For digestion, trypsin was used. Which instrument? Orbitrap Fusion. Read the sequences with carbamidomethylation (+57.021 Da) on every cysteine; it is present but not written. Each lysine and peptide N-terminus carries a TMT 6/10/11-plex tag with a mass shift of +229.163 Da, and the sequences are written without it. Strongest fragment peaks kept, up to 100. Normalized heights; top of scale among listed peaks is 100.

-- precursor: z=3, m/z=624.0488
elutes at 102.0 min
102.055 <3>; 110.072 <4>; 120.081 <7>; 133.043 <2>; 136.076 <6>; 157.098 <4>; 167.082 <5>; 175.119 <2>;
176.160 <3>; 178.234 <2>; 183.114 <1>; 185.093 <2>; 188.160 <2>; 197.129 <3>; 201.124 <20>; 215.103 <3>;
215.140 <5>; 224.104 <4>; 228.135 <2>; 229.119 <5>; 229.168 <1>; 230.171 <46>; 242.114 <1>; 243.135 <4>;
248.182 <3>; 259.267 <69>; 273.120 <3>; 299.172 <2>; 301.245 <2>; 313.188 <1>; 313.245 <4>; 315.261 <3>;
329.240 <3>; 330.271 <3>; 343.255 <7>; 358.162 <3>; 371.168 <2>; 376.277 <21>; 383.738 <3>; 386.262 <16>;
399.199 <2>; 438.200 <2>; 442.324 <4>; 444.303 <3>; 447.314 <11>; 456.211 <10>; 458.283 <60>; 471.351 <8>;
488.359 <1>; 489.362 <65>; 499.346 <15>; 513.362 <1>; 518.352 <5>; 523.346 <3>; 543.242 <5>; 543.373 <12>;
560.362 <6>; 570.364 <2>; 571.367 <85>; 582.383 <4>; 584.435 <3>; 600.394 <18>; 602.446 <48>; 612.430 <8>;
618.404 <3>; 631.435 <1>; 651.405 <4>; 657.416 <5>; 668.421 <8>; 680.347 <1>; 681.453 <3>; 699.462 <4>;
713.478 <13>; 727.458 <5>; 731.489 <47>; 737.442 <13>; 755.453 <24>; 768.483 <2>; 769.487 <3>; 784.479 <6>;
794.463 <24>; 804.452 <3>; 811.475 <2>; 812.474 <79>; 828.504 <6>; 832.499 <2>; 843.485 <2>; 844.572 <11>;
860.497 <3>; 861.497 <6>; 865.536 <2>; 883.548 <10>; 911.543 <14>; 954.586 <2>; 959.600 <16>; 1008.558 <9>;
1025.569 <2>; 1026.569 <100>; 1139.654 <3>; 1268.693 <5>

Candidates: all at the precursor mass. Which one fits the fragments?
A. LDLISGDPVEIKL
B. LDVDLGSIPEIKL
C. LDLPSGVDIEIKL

LDLPSGVDIEIKL (C). Totals of matched b and y ions: 9 for A, 7 for B and 15 for C.

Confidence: near certain
Fragment ions: 102.055 (imm. E); 157.098 (GV internal); 167.082 (PS-18 internal); 185.093 (PS internal); 201.124 (DL-28 internal); 215.103 (VD internal); 215.140 (IE-28 internal); 224.104 (PSG-18 internal); 229.119 (DL internal); 230.171 (whole tag); 242.114 (PSG internal); 243.135 (IE internal); 315.261 (a(1)); 343.255 (b(1)); 358.162 (DIE internal); 456.211 (PSGVD internal); 458.283 (b(2)); 471.351 (y(2)-18); 489.362 (y(2)); 543.373 (a(3)); 571.367 (b(3)); 582.383 (EIK-18 internal); 584.435 (y(3)-18); 600.394 (EIK internal); 602.446 (y(3)); 668.421 (b(4)); 713.478 (y(4)-18); 727.458 (a(5)); 731.489 (y(4)); 737.442 (b(5)-18); 755.453 (b(5)); 784.479 (a(6)); 794.463 (b(6)-18); 812.474 (b(6)); 844.572 (y(5)); 883.548 (a(7)); 911.543 (b(7)); 959.600 (y(6)); 1008.558 (b(8)-18); 1026.569 (b(8)); 1139.654 (b(9)); 1268.693 (b(10))